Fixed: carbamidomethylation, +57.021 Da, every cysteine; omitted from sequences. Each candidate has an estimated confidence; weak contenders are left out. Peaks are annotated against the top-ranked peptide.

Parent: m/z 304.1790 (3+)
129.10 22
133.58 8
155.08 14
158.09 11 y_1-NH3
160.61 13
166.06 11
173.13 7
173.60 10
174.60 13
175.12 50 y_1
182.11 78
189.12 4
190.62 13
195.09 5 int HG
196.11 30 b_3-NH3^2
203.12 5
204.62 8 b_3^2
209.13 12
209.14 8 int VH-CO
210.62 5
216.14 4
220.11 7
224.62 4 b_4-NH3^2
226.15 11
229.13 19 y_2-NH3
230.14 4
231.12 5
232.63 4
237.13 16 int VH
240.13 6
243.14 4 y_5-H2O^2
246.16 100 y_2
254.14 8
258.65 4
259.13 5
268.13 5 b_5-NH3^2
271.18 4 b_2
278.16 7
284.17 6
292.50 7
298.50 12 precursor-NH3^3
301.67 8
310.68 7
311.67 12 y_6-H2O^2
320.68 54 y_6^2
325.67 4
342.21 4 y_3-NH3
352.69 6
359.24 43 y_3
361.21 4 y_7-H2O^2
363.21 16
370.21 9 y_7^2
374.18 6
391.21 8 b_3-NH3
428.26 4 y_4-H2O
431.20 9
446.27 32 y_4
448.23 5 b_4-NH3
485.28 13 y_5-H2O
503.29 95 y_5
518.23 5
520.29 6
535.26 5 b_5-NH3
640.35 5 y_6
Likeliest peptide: [+43.0058]-KVHGSLAR (prob. 0.99)
Calculated monoisotopic mass: 909.5144 Da; Explained intensity: 61%; Backbone bonds with an ion: 7 of 7; Protein: Ubiquitin-like FUBI-ribosomal protein eS30 fusion protein (FAU, P62861); Order not shown by the fragments: none

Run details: Species: Homo sapiens. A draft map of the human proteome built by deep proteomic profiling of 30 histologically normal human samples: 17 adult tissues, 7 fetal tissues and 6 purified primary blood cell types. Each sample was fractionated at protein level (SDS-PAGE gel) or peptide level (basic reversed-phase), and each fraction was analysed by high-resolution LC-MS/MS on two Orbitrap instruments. Sample conditions: clinical group: histologically normal; time: adult; material: natural killer cells; extract: basic reversed-phase peptide fractionation; method: basic reversed-phase fractionation, LTQ Orbitrap Elite; fraction: 17. Fragmentation: HCD.